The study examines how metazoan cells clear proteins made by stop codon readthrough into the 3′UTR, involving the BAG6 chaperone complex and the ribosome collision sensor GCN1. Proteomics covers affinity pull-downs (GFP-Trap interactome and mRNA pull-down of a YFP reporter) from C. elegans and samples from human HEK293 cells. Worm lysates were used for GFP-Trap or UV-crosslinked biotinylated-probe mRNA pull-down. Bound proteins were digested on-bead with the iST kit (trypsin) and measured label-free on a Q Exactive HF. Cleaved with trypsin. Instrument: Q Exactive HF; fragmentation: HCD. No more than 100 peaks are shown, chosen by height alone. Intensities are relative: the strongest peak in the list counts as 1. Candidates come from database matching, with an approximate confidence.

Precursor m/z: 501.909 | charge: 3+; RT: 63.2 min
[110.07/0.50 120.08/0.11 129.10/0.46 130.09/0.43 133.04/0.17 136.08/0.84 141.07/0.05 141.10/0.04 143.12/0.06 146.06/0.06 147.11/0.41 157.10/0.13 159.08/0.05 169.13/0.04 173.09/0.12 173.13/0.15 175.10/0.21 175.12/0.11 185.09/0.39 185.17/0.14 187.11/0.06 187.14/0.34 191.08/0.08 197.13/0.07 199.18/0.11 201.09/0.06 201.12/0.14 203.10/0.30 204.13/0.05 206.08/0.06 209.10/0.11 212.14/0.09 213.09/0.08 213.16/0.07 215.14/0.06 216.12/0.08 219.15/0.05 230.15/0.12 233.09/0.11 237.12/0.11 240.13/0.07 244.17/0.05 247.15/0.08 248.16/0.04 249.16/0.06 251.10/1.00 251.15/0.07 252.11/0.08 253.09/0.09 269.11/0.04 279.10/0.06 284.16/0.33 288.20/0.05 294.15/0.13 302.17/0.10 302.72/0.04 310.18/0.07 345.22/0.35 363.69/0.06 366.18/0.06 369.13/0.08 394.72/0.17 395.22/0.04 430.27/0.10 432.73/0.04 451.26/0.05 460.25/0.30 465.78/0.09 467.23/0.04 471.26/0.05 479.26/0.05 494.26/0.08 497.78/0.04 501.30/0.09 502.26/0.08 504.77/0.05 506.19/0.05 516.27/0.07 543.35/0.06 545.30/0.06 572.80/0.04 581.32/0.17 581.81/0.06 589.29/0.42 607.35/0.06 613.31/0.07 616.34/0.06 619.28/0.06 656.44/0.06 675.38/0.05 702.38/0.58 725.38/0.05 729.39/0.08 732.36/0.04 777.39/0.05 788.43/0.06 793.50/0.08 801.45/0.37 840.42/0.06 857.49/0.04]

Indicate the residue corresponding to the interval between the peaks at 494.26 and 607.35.
Difference 113.09, in line with leucine or isoleucine (L/I) (residue mass 113.08).

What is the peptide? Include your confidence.
1. DYC(cam)AHHLISLM(ox)K (0.99)

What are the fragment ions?
y1 +K	147.11
y2 +M(ox)	294.15
y4 +SL	494.26
y5 +I	607.35
y7 +HL	857.49
y8²⁺ +H	497.78
y10²⁺ +C(cam)A	613.31
b2 +DY	279.10
y1-H2O	129.10
y1-NH3	130.09
y2-CH4SO	230.15
y4-CH4SO	430.27
y5-CH4SO	543.35
y6-CH4SO	656.44
y8-CH4SO²⁺	465.78
y10-CH4SO²⁺	581.32
a2	251.10
int C(cam)AH	369.13
int HLIS	451.26
int C(cam)AHH	506.19
immonium H	110.07
immonium C(cam)	133.04
immonium Y	136.08
a2 isotope	252.11
y10-CH4SO²⁺ isotope	581.81

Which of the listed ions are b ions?
b2.